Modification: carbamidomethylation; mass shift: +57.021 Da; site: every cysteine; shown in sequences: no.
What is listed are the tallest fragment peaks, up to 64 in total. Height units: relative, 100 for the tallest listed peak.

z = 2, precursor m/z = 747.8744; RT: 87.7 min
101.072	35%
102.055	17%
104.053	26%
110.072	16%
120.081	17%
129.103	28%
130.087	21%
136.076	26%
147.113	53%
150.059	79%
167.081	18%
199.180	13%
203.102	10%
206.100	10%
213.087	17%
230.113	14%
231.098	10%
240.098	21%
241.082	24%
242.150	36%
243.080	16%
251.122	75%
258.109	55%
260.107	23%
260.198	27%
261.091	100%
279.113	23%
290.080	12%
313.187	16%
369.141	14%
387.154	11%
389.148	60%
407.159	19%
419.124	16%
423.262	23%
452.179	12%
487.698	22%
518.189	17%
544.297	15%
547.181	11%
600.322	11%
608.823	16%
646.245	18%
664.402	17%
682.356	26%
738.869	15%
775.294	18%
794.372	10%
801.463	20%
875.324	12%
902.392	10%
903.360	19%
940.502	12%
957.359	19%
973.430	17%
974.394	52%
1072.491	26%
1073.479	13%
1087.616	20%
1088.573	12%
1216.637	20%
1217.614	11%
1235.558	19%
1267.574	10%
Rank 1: MFEGTQHAAVYLK
Confidence: 99%
Modifications: none
Explained intensity: 42%
Bonds covered: 10 of 12
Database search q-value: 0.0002
Protein: Methyltransferase type 11 domain-containing protein (LOC424014, A0A8V0YKG3)
Position in protein: 5-17
Residues whose order the peaks leave open: G4-Q6
Peak assignments: immonium Q 101.072, immonium E 102.055, immonium M 104.053, immonium H 110.072, immonium F 120.081, y1-18 129.103, y1-17 130.087, immonium Y 136.076, y1 147.113, int(AAV) 242.150, a2 251.122, y2 260.198, b2 279.113, y3 423.262, y10^2 544.297, y11^2 608.823, y6 664.402, y12^2 682.356, parent-18^2 738.869, y7 801.463, b8 902.392, b9 973.430, b10 1072.491, y11 1216.637, b11 1235.558

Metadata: Recorded for this sample: organism: Gallus gallus; fraction: high-pH fraction 7. Proteins were digested with trypsin. Instrument: Q Exactive; fragmentation: HCD.